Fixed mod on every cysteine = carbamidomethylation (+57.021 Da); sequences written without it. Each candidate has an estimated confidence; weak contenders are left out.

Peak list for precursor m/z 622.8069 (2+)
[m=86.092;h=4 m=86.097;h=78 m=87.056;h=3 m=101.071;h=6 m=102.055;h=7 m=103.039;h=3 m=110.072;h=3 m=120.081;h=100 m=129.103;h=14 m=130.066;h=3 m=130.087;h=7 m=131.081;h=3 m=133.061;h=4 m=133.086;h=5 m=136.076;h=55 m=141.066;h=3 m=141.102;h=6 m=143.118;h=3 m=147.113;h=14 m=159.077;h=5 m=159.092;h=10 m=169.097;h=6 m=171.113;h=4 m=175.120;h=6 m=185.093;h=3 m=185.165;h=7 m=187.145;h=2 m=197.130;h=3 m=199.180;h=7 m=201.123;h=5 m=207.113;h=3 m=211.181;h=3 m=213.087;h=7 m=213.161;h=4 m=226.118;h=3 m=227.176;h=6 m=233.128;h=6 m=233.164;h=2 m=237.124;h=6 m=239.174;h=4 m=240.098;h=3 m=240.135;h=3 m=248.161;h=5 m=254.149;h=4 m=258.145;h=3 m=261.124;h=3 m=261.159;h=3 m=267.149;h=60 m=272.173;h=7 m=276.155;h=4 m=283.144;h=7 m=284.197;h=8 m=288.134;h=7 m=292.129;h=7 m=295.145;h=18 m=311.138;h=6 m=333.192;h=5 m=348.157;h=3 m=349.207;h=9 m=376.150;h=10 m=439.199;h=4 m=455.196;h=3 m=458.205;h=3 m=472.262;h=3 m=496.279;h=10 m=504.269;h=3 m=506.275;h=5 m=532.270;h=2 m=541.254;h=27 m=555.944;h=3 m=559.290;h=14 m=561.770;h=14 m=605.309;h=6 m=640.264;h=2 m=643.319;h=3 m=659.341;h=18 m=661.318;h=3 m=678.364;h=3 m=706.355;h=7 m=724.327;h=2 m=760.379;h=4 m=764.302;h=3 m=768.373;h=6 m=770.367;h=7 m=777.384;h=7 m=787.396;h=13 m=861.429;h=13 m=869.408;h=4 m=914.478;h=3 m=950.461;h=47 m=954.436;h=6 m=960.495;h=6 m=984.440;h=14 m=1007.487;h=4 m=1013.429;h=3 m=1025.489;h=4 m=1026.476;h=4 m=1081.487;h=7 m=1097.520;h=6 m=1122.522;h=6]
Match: FFYQYFTTK
How sure: 99%
Mods: none | Theoretical neutral mass: 1243.5914 Da | Matched intensity: 46% | Cleavages seen: 8 of 8 | Protein match: Ribosome biogenesis protein MAK21 (MAK21, Q12176) | Residues the ladder does not order: none
What each peak is:
147.11: y1+
248.16: y2+
349.21: y3+
496.28: y4+
659.34: y5+
787.40: y6+
950.46: y7+
1097.52: y8+
295.15: b2+
458.21: b3+
129.10: y1-H2O+
130.09: y1-NH3+
770.37: y6-NH3+
267.15: a2+
283.14: internal FY-CO
292.13: internal YQ
311.14: internal FY
439.20: internal FYQ
101.07: imm Q
120.08: imm F
136.08: imm Y

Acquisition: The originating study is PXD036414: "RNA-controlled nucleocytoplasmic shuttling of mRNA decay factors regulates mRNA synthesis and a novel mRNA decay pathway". Origin (species): Saccharomyces cerevisiae. Recorded for this sample: treatment: anti-FLAG pull-down (bait Xrn1-FLAG); extract: SDS-PAGE in-gel tryptic digest. Proteins were cut into peptides with trypsin. Mass spectrometer Q Exactive, fragmentation HCD.